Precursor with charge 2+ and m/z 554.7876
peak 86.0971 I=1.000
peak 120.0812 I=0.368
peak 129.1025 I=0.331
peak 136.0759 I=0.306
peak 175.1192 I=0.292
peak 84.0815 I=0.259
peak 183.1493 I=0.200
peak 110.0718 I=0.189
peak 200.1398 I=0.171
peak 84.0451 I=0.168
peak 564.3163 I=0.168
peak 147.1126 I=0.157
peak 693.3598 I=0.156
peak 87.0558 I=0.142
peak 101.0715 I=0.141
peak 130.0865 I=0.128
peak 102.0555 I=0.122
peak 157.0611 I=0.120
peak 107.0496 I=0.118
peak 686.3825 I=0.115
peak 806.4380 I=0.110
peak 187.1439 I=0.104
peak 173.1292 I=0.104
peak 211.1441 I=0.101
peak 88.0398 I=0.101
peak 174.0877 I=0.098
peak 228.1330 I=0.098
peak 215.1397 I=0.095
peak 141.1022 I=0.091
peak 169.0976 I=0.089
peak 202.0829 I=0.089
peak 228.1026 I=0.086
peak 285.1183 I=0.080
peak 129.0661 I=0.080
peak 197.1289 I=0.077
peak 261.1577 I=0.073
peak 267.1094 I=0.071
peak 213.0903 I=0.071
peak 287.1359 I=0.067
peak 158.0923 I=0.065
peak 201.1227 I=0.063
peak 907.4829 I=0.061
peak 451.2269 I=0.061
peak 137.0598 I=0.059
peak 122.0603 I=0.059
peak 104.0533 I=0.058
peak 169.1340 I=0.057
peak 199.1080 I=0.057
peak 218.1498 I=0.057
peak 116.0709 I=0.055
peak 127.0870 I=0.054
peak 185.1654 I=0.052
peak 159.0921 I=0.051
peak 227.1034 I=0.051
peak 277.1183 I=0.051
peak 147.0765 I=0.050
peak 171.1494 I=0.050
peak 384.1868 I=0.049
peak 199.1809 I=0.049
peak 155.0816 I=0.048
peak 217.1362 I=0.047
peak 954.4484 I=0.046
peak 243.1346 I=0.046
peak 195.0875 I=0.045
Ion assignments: 84.0451 [imm(E-H2O)], 86.0971 [imm(L/I)], 87.0558 [a1], 102.0555 [imm(E)], 120.0812 [imm(F)], 158.0923 [y1-NH3], 174.0877 [a2], 175.1192 [y1], 202.0829 [b2], 285.1183 [b3-H2O], 287.1359 [y2-NH3], 451.2269 [y3], 564.3163 [y4], 693.3598 [y5], 806.4380 [y6], 907.4829 [y7]
Proposed sequence: NSTLEIFER
Probability: 99%
Chemical formula: C48H77N13O17
Theoretical neutral mass: 1107.5560 Da
Error: +4.2 ppm
Intensity explained: 40%
Backbone bonds with an ion: 6 of 8
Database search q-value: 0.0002
From protein: THO complex subunit 2 (THO2, P53552)
Location: 1345-1353
Organism: Saccharomyces cerevisiae
Measured neutral mass: 1107.561 Da
Residues whose order the peaks leave open: N1-S2, F7-E8

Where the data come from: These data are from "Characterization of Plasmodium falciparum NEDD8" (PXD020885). The sample comes from Saccharomyces cerevisiae. Sample conditions: strain: BY4741; material: anti-HA immunoprecipitate of cell lysate; genotype: rub1 deletion expressing HA-tagged P. falciparum NEDD8; treatment: anti-HA immunoprecipitation; medium: YPD; extract: in-gel tryptic digest. Protease used: trypsin. Acquired on Q Exactive HF with HCD.